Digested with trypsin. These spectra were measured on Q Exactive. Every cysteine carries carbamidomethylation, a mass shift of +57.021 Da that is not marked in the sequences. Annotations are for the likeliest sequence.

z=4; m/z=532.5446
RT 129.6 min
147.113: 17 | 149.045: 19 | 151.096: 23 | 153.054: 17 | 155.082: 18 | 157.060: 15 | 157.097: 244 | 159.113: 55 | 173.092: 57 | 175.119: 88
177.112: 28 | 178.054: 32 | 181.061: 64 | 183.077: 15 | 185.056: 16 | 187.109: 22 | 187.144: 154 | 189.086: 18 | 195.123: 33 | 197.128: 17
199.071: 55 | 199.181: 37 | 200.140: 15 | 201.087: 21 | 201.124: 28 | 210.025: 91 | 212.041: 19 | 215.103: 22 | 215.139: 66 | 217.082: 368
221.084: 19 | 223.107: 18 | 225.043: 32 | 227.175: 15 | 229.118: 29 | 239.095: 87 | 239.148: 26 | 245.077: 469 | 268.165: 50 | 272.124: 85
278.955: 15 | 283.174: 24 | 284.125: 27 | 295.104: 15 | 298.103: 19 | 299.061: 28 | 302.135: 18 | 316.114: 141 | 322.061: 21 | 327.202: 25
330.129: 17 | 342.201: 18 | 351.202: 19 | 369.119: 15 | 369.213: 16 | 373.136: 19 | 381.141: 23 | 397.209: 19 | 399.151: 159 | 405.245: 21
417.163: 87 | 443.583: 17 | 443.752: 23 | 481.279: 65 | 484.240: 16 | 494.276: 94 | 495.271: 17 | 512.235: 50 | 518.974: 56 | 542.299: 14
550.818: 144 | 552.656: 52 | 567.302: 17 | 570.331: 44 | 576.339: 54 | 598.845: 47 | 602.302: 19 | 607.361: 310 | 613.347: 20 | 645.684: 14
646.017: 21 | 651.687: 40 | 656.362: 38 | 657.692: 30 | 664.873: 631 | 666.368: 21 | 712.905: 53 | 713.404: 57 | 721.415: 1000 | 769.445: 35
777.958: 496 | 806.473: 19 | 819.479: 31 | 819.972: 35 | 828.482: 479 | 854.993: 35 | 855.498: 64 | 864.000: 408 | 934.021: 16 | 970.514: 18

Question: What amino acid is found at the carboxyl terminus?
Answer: Arginine [R].

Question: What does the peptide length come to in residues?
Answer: Length: 19 residues.

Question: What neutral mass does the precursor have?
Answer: The value is 2126.149 Da, the product of (m/z − 1.00728) and 4.

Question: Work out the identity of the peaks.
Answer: [(175.119, "y1 +R"), (602.302, "y5"), (443.752, "y7++ +KR"), (494.276, "y8++ +T"), (550.818, "y9++ +L"), (607.361, "y10++ +I"), (405.245, "y10+++"), (664.873, "y11++ +D"), (443.583, "y11+++"), (721.415, "y12++ +I"), (481.279, "y12+++"), (777.958, "y13++ +I"), (518.974, "y13+++"), (828.482, "y14++ +T"), (552.656, "y14+++"), (864.000, "y15++ +A"), (576.339, "y15+++"), (657.692, "y17+++ +DE"), (157.097, "b2 +GV"), (272.124, "b3 +D"), (651.687, "b18+++"), (970.514, "y8-NH3"), (598.845, "y10-NH3++"), (656.362, "y11-NH3++"), (712.905, "y12-NH3++"), (769.445, "y13-NH3++"), (819.479, "y14-H2O++"), (819.972, "y14-NH3++"), (854.993, "y15-H2O++"), (155.082, "AT-H2O internal"), (173.092, "AT internal"), (183.077, "EA-H2O internal"), (187.109, "VD-CO internal"), (187.144, "TI-CO internal"), (197.128, "TI-H2O internal"), (199.181, "II-CO internal"), (201.087, "EA internal"), (201.124, "ID-CO internal"), (215.103, "VD internal"), (215.139, "TI internal"), (217.082, "DE-CO internal"), (227.175, "II internal"), (229.118, "ID internal"), (245.077, "DE internal"), (284.125, "EAT-H2O internal"), (298.103, "DEA-H2O internal"), (302.135, "EAT internal"), (316.114, "DEA internal"), (342.201, "IID internal"), (417.163, "DEAT internal"), (713.404, "y12-NH3++ M+1"), (855.498, "y15-H2O++ M+1")]

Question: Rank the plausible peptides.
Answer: GVDEATIIDILTKRNNAQR (very strong)

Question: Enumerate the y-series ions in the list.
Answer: y1, y5, y7, y8, y9, y10, y11, y12, y13, y14, y15 and y17.

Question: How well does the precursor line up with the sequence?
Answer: Using the theoretical m/z of 532.5434, one obtains an error of +2.3 ppm.

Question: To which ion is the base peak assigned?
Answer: The peak at m/z 721.415 comes from y12++, that is, the last 12 residues (IDILTKRNNAQR), charge 2+.

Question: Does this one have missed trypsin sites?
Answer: Cleavage did not occur after K13 and R14; the total is 2.